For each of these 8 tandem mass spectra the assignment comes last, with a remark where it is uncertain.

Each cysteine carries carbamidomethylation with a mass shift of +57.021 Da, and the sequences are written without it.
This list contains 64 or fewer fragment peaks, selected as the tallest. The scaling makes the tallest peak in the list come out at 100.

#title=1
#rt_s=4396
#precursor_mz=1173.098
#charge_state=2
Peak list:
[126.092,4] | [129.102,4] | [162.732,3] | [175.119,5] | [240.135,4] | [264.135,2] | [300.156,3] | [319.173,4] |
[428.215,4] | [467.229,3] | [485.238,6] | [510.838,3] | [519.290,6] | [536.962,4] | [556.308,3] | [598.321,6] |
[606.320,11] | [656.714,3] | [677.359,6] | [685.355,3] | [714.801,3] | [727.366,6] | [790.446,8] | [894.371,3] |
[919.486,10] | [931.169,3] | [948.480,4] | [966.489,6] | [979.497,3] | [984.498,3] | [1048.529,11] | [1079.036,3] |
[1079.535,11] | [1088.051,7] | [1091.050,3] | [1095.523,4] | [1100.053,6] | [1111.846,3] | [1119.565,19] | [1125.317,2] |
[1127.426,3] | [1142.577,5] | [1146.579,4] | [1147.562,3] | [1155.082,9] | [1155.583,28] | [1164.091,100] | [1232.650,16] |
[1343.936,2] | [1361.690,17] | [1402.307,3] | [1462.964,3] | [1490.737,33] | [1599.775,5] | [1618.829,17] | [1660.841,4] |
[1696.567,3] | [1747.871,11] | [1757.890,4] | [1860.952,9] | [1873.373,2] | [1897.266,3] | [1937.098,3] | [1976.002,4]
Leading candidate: [Acetyl]-KQADLEKEELAEELASSLSGR [99%]
Protein: Myosin-11 (MYH11, P35749)
Protein positions: 1704-1724
Measured neutral mass: 2344.181 Da
Assigned peaks: 175.12 y1, 300.16 internal ADL, 319.17 y3, 428.22 internal QADL, 467.23 b4-H2O, 485.24 b4, 519.29 y5, 598.32 b5, 606.32 y6, 677.36 y7, 727.37 b6, 790.45 y8, 919.49 y9, 966.49 b8-H2O, 979.50 y18-H2O 2+, 984.50 b8, 1048.53 y10, 1079.04 y20-H2O 2+, 1079.54 y20-NH3 2+, 1088.05 y20 2+, 1119.57 y11, 1164.09 precursor-H2O 2+, 1232.65 y12, 1361.69 y13, 1490.74 y14, 1618.83 y15, 1747.87 y16, 1860.95 y17, 1976.00 y18

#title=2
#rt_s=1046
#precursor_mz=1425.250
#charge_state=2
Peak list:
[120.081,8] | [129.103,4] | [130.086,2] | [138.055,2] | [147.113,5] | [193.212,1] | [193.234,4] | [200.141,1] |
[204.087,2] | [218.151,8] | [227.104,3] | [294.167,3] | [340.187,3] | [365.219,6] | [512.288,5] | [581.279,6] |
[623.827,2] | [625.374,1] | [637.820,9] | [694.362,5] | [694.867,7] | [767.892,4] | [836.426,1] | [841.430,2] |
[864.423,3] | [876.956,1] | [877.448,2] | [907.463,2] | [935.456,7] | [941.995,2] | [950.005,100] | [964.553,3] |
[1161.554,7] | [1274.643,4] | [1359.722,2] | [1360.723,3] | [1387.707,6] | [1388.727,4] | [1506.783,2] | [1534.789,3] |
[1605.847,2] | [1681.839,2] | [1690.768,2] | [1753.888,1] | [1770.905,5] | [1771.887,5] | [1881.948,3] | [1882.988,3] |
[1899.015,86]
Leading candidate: [Acetyl]-YLYEIARRHPYFYAPELLFFAK [90%]
Protein: Albumin (ALB, P02768)
Protein positions: 162-183
Measured neutral mass: 2848.485 Da
Assigned peaks: 120.08 immonium F, 129.10 y1-H2O, 130.09 y1-NH3, 147.11 y1, 200.14 y2-H2O, 218.15 y2, 227.10 internal PE, 294.17 internal RH, 340.19 internal PEL, 365.22 y3, 512.29 y4, 625.37 y5, 950.01 y15 2+, 964.55 y8, 1605.85 y13, 1899.02 y15

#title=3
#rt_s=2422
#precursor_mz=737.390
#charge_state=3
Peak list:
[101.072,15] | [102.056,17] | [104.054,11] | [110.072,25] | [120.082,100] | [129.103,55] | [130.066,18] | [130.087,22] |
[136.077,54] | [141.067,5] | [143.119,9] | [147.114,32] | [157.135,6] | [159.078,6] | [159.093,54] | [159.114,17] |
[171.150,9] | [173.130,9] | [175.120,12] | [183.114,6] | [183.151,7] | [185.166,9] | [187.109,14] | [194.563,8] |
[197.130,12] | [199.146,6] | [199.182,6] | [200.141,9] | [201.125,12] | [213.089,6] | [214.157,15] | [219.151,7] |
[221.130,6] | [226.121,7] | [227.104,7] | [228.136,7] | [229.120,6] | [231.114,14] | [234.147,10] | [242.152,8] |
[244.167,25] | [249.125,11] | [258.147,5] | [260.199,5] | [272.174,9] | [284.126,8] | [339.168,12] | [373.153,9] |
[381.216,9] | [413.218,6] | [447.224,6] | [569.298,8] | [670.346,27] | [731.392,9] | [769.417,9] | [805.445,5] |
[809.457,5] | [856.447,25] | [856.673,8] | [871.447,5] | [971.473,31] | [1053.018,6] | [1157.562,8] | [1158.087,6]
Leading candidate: QLNLKLLDN[Deamidated]WDSVTSTFSK [75%]; or QLNLKLLDNWDSVTSTFSK via the M+1 peak [10%]; or QLN[Deamidated]LKLLDNWDSVTSTFSK [10%]
Protein: Apolipoprotein A-I (APOA1, P02647)
Protein positions: 65-83
Measured neutral mass: 2209.148 Da
Assigned peaks (top candidate): 101.07 a1, 120.08 immonium F, 129.10 y1-H2O, 130.09 y1-NH3, 147.11 y1, 159.09 immonium W, 159.11 internal SV-CO, 173.13 internal VT-CO, 183.11 internal VT-H2O, 187.11 internal SV, 200.14 internal LN-CO, 201.13 internal VT, 214.16 a2, 221.13 internal TF-CO, 228.14 internal LN, 229.12 internal LD, 231.11 internal TF-H2O, 234.15 y2, 242.15 b2, 249.13 internal TF, 339.17 b3-NH3, 381.22 y3, 569.30 y5, 670.35 y6, 731.39 precursor-H2O 3+, 769.42 y7, 856.45 y8, 871.45 y15 2+, 971.47 y9, 1157.56 y10

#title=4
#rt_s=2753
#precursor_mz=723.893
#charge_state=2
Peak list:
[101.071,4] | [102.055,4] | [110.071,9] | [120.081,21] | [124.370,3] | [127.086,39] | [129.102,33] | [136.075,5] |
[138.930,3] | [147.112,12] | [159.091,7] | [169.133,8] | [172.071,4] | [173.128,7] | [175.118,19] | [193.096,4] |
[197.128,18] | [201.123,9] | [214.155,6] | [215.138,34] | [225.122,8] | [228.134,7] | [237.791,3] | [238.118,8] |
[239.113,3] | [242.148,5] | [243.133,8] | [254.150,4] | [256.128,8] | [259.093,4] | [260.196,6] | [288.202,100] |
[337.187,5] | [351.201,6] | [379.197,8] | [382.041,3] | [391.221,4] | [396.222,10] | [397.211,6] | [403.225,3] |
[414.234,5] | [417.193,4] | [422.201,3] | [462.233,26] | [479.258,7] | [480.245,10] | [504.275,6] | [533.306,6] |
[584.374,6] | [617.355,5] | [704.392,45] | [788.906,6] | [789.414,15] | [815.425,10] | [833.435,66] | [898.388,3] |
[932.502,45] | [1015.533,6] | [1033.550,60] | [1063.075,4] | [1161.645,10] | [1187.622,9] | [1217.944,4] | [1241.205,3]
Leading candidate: EIK[Carbamyl]TVESITDIR [75%]; or [Carbamyl]-EIKTVESITDIR [20%]
Protein: Lysosome-associated membrane glycoprotein 1 (LAMP1, P11279)
Protein positions: 135-146
Measured neutral mass: 1445.771 Da
Assigned peaks (top candidate): 102.06 a1, 173.13 internal TV-CO, 175.12 y1, 201.12 internal TV, 215.14 a2, 225.12 b2-H2O, 243.13 b2, 288.20 y2, 396.22 b3-H2O, 397.21 b3-NH3, 403.23 y3, 414.23 b3, 417.19 internal TVES, 504.28 y4, 617.36 y5, 704.39 y6, 815.43 y7-H2O, 833.44 y7, 932.50 y8, 1015.53 y9-H2O, 1033.55 y9, 1187.62 y10-NH3

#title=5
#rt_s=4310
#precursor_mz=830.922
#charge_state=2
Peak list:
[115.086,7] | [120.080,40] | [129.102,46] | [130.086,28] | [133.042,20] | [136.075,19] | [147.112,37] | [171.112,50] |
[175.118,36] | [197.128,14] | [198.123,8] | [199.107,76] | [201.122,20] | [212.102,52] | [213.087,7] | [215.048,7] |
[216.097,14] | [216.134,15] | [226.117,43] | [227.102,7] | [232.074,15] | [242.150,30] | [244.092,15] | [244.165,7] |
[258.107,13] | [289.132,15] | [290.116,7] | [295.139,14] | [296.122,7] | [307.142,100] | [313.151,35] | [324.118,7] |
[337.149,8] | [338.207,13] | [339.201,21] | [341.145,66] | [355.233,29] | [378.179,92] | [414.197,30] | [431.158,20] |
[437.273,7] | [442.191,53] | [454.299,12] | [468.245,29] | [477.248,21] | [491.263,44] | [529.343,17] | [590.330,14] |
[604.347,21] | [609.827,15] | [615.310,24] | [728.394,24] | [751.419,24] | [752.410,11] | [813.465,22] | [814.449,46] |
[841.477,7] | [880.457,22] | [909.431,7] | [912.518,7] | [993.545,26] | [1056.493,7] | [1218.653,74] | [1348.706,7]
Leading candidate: TPNEPQLEFILACK via the M+1 peak [90%]
Protein: Inositol polyphosphate 4-phosphatase type II (INPP4B, O15327)
Protein positions: 35-48
Measured neutral mass: 1659.829 Da (M+1 peak)
Assigned peaks: 120.08 immonium F, 129.10 y1-H2O, 130.09 y1-NH3, 133.04 immonium C(cam), 147.11 y1, 171.11 a2, 198.12 internal PQ-CO, 199.11 b2, 212.10 internal PN, 216.10 internal NE-CO, 226.12 internal PQ, 227.10 internal EP, 232.07 internal AC, 242.15 internal QL, 244.09 internal NE, 289.13 y2-H2O, 290.12 y2-NH3, 295.14 b3-H2O, 296.12 b3-NH3, 307.14 y2, 313.15 b3, 339.20 internal PQL, 341.15 internal PNE, 378.18 y3, 414.20 a4, 442.19 b4, 468.25 internal EPQL, 491.26 y4, 604.35 y5, 609.83 y10 2+, 615.31 internal PQLEF, 728.39 internal PQLEFI, 751.42 y6, 880.46 y7, 909.43 b8, 993.55 y8, 1056.49 b9, 1218.65 y10

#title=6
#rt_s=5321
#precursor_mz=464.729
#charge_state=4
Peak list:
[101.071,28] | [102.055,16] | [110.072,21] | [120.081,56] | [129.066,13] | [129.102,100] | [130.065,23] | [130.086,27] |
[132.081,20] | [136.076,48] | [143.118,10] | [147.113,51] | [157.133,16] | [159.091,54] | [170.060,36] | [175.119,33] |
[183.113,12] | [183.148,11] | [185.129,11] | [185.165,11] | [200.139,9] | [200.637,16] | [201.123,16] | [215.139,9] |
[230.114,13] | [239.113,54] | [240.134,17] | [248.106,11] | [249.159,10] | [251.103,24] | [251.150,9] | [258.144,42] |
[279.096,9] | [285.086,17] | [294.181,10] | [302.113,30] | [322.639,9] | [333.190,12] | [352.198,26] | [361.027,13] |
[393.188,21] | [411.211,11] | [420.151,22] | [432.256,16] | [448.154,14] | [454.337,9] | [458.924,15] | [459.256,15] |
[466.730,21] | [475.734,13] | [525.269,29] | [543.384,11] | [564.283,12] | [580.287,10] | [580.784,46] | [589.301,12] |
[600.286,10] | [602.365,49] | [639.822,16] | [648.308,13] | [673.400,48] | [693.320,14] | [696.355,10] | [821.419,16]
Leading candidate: WDYLTQVEKECKEK [99%]
Protein: Calcyclin-binding protein (CACYBP, Q9HB71)
Protein positions: 163-176
Measured neutral mass: 1854.887 Da
Assigned peaks: 101.07 immonium Q, 102.06 immonium E, 129.10 y1-H2O, 130.09 y1-NH3, 136.08 immonium Y, 147.11 y1, 159.09 immonium W, 258.14 y2-H2O, 302.11 b2, 411.21 y6 2+, 466.73 y7-H2O 2+, 475.73 y7 2+, 525.27 y8 2+, 564.28 y4, 580.29 y9-H2O 2+, 580.78 y9-NH3 2+, 589.30 y9 2+, 639.82 y10 2+, 693.32 y5, 821.42 y6

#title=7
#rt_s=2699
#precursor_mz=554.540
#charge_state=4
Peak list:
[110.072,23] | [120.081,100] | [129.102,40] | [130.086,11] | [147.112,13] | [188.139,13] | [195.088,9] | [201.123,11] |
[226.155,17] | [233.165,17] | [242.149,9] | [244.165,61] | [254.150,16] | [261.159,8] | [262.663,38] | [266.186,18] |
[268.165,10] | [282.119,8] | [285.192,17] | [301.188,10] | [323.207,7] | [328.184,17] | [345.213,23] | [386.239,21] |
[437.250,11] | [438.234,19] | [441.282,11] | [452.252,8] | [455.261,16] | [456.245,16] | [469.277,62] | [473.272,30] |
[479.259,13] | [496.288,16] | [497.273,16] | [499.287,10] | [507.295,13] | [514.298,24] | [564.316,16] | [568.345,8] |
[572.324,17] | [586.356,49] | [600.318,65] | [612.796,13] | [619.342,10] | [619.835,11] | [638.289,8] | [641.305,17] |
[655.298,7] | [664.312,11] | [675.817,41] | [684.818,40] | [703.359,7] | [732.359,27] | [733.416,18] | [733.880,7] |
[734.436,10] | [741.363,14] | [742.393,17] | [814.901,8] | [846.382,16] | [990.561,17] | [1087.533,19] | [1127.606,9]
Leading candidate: [Acetyl]-LKGEMMDLQHGSLFLQTPK [90%]
Protein: L-lactate dehydrogenase B chain (LDHB, P07195)
Protein positions: 59-77
Measured neutral mass: 2214.131 Da
Assigned peaks: 110.07 immonium H, 120.08 immonium F, 129.10 y1-H2O, 130.09 y1-NH3, 147.11 y1, 226.16 y2-H2O, 244.17 y2, 266.19 b2-H2O, 282.12 internal HGS, 323.21 b3-H2O, 328.18 y3-NH3, 345.21 y3, 452.25 b4-H2O, 455.26 y4-H2O, 456.25 y4-NH3, 473.27 y4, 564.32 y10 2+, 568.35 y5-H2O, 586.36 y5, 619.34 y11-H2O 2+, 619.84 y11-NH3 2+, 733.42 y6, 733.88 y13-NH3 2+, 742.39 y13 2+, 990.56 y9

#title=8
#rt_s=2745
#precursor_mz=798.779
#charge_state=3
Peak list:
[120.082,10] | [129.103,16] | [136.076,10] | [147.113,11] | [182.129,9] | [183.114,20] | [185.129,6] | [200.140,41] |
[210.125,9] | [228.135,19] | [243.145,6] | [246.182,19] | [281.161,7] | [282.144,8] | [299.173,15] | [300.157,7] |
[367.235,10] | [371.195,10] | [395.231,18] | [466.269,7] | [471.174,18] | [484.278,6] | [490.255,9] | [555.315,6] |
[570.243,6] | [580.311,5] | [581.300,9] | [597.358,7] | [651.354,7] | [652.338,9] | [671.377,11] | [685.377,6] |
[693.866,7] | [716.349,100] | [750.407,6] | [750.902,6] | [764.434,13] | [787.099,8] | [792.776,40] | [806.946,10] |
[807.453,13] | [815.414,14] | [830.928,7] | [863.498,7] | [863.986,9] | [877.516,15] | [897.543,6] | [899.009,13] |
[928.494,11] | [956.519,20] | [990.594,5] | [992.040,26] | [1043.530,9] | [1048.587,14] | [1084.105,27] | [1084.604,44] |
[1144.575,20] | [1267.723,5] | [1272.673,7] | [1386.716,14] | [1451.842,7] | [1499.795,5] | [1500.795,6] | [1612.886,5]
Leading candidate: QVALADAILINKTDLVPEEDVK [99%]
Measured neutral mass: 2393.315 Da
Assigned peaks: 129.10 y1-H2O, 147.11 y1, 185.13 internal AL, 200.14 a2, 210.13 b2-H2O, 228.14 b2, 243.15 internal NK, 246.18 y2, 281.16 b3-H2O, 282.14 b3-NH3, 299.17 b3, 300.16 internal LAD, 371.20 internal ALAD, 395.23 b4-NH3, 466.27 b5-NH3, 471.17 internal PEED, 490.26 y4, 570.24 internal PEEDV, 580.31 b6-H2O, 581.30 b6-NH3, 651.35 b7-H2O, 652.34 b7-NH3, 693.87 y12 2+, 716.35 y6, 750.41 y13 2+, 750.90 y13 2+ iso1, 764.43 b8-H2O, 792.78 precursor-H2O 3+, 806.95 y14 2+, 807.45 y14 2+ iso1, 815.41 y7, 863.50 y15 2+, 877.52 b9-H2O, 899.01 y16 2+, 928.49 y8, 956.52 y17 2+, 990.59 b10-H2O, 992.04 y18 2+, 1043.53 y9, 1048.59 y19 2+, 1084.11 y20 2+, 1084.60 y20 2+ iso1, 1144.58 y10, 1272.67 y11, 1386.72 y12, 1499.80 y13, 1500.80 y13 iso1, 1612.89 y14

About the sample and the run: The sample originates from Homo sapiens. Digestion was done with trypsin. Ions fragmented via HCD.